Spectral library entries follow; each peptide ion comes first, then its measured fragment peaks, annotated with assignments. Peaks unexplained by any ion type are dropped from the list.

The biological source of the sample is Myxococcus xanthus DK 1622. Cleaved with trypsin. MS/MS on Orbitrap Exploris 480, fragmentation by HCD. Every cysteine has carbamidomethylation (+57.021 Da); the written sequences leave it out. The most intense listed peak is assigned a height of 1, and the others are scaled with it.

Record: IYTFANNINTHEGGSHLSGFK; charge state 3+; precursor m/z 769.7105
(1015.99,1.00) = y19^2+;
(891.93,0.60) = y17^2+;
(965.46,0.55) = y18^2+;
(277.15,0.49) = b2;
(856.41,0.34) = y16^2+;
(1097.53,0.21) = y20^2+;
(378.20,0.19) = b3;
(1007.48,0.19) = b19^2+;
(1370.65,0.18) = y13;
(889.45,0.17) = y9;
(763.71,0.17) = precursor-H2O^3+;
(438.24,0.14) = y4;
(799.39,0.14) = y15^2+;
(360.19,0.13) = b3-H2O;
(1155.55,0.12) = y11;
(1089.01,0.11) = y20-NH3^2+;
(265.12,0.10) = YT internal;
(1006.98,0.10) = y19-H2O^2+;
(685.83,0.10) = y13^2+;
(742.37,0.10) = y14^2+;
(956.96,0.10) = y18-NH3^2+;
(883.42,0.09) = y17-NH3^2+;
(351.20,0.09) = y3;
(644.31,0.07) = y18^3+ 13C;
(578.28,0.06) = y11^2+;
(551.32,0.05) = y5;
(677.66,0.05) = y19^3+;
(998.47,0.05) = b19-H2O^2+;
(847.90,0.05) = y16-NH3^2+;
(320.16,0.05) = TFA internal;
(882.92,0.05) = y17-H2O^2+;
(688.38,0.04) = y6;
(643.98,0.03) = y18^3+;
(300.13,0.03) = ANN internal;
(334.17,0.03) = y3-NH3;
(956.46,0.03) = y18-H2O^2+;
(483.22,0.03) = YTFA internal
Match confidence: 0.99

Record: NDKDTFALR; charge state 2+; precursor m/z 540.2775
(722.38,1.00) = y6;
(531.77,0.69) = precursor-NH3^2+;
(607.36,0.48) = y5;
(531.28,0.35) = precursor-H2O^2+;
(425.74,0.35) = y7^2+;
(483.26,0.27) = y8^2+;
(850.48,0.23) = y7;
(506.31,0.12) = y4;
(359.24,0.09) = y3;
(473.20,0.08) = b4;
(341.15,0.07) = b3-NH3;
(965.50,0.07) = y8;
(456.17,0.06) = b4-NH3;
(288.20,0.05) = y2;
(417.23,0.05) = y7-NH3^2+
Match confidence: 0.99